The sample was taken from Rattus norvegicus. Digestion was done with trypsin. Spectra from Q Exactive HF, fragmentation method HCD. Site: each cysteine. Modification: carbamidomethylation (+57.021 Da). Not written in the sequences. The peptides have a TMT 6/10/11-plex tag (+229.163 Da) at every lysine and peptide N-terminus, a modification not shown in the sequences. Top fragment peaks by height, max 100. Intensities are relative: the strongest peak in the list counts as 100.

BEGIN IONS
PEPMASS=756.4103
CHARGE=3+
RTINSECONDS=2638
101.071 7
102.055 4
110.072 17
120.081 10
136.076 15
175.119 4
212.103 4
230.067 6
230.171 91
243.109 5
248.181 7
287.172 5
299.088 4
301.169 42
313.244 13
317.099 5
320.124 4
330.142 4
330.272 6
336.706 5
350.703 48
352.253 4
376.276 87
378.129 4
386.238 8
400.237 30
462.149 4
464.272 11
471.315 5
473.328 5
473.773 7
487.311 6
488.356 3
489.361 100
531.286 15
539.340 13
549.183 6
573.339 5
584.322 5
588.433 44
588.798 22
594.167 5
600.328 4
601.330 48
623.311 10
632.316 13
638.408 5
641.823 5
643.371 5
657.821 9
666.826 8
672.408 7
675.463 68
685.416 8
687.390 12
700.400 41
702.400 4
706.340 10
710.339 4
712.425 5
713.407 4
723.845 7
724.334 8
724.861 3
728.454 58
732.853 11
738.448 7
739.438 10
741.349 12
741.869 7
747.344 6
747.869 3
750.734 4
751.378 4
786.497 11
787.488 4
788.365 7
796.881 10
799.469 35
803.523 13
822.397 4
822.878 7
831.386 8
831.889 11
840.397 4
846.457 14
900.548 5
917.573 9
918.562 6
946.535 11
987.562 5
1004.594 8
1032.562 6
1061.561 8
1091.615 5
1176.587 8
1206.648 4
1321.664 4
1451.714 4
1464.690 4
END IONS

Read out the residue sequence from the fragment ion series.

The precursor, m/z 756.4103 with charge state 3+, has neutral mass 2266.209 Da.

y series, C-terminal residue first, counted from water plus a proton (19.018):
y1 376.276: +357.258 = K(+229.16)
y2 489.361: +113.085 = L/I
y3 588.433: +99.072 = V
y4 675.463: +87.030 = S
y5 803.523: +128.060 = Q
y7 1004.594: +201.071 = possibly N + S (order not shown)
y9 1206.648: +202.054 = possibly D + S (order not shown)
From the last y ion to the whole peptide (MH+): 1060.57 = a gap that this step does not resolve

b ions read from the N-terminal end; the starting point is a proton (1.007):
b2 464.272: +463.265 = possibly A + Y, or F + S, or H + P, after taking off the terminal +229.16 (order not shown)
b3 601.330: +137.058 = H
b4 700.400: +99.070 = V
b5 799.469: +99.069 = V
b6 946.535: +147.066 = F
b7 1061.561: +115.026 = D
b8 1176.587: +115.026 = D
b 1464.690: +288.103 = possibly C(+57.02) + Q (order not shown)

b 1176.587 plus y 1004.594 differs from the neutral mass plus two protons by 87.04 = S

These steps get as far as [463.265 Da]HVVFDDS[201.071 Da]QSVLK, leaving the gaps open. Mass does not tell L from I, so L stands for either.

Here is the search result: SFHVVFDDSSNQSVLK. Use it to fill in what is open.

- (tmt)-SF: calculated 463.263, observed 463.265
- SN: calculated 201.075, observed 201.071
The peptide's calculated mass is 2266.200 Da.

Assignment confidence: high
What each peak is:
imm Q: 101.071
imm H: 110.072
imm F: 120.081
tag ion: 230.171
NQ internal: 243.109
b3++: 301.169
SNQ internal: 330.142
b4++: 350.703
y1: 376.276
FDD internal: 378.129
b5++: 400.237
b2: 464.272
b6++: 473.773
y2: 489.361
b7++: 531.286
a3: 573.339
y3: 588.433
b8++: 588.798
b3: 601.330
b9-H2O++: 623.311
b9++: 632.316
b10-H2O++: 666.826
a4: 672.408
y4: 675.463
b4: 700.400
b11-H2O++: 723.845
b11-NH3++: 724.334
b11++: 732.853
p-NH3+++: 750.734
y5-NH3: 786.497
b12-NH3++: 788.365
b12++: 796.881
b5: 799.469
y5: 803.523
b13-H2O++: 831.386
b13-NH3++: 831.889
b13++: 840.397
b6: 946.535
y7-NH3: 987.562
y7: 1004.594
b7: 1061.561
b8: 1176.587
y9: 1206.648
y11-NH3: 1451.714
b11: 1464.690